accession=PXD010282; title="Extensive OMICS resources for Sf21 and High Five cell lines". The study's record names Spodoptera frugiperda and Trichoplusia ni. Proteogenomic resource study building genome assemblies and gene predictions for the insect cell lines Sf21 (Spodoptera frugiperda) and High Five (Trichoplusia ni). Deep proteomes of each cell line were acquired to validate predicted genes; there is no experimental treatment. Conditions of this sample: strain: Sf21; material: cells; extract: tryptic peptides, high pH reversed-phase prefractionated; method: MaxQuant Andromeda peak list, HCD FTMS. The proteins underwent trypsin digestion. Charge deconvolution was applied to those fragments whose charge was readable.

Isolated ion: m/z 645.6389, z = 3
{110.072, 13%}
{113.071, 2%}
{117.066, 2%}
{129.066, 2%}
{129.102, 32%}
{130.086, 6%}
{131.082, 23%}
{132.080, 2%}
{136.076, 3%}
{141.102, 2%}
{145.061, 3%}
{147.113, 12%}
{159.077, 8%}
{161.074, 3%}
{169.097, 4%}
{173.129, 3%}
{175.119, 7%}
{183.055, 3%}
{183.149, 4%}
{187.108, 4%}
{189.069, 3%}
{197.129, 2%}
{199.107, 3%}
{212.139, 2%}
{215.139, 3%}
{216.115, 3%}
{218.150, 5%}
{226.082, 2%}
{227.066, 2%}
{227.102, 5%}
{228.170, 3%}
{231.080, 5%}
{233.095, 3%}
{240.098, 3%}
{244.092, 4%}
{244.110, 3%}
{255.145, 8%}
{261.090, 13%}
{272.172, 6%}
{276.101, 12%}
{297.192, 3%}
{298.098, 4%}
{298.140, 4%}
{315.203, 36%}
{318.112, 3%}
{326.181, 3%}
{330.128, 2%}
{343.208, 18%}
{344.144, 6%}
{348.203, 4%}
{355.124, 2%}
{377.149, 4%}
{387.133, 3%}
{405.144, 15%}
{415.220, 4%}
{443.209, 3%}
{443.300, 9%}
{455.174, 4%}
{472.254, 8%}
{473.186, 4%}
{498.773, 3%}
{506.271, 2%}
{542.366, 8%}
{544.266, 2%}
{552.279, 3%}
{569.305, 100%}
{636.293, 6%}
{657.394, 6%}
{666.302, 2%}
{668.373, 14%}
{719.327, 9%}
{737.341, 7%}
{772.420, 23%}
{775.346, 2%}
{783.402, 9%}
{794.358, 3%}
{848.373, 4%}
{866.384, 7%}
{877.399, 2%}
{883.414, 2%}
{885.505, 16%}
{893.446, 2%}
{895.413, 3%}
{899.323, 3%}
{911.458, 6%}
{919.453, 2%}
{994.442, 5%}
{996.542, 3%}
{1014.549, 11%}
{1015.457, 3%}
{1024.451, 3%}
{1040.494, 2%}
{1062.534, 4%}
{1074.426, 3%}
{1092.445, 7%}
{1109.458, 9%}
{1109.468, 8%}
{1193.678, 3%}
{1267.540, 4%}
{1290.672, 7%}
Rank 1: SAPIHC(cam)QTEQDVPEAPR 0.99
Mods: carbamidomethylation on C6
Theoretical neutral mass: 1933.8952 Da
Mass error: -0.2 ppm
Matched intensity: 40%
Identified fragments: imm(H) = 110.072 | a2 = 131.082 | b2 = 159.077 | y1 = 175.119 | y2-17 = 255.145 | y2 = 272.172 | int. PEA = 298.140 | y3-17 = 326.181 | y3 = 343.208 | int. PIH = 348.203 | y4 = 472.254 | b5 = 506.271 | y5-17 = 552.279 | y5 = 569.305 | int. PIHC(cam)Q = 636.293 | b6 = 666.302 | y6 = 668.373 | int. PIHC(cam)QT = 737.341 | y13-17(2+) = 775.346 | y7 = 783.402 | b7 = 794.358 | b8-18 = 877.399 | y8-18 = 893.446 | b8 = 895.413 | y8 = 911.458 | b9 = 1024.451 | y9 = 1040.494 | b11 = 1267.540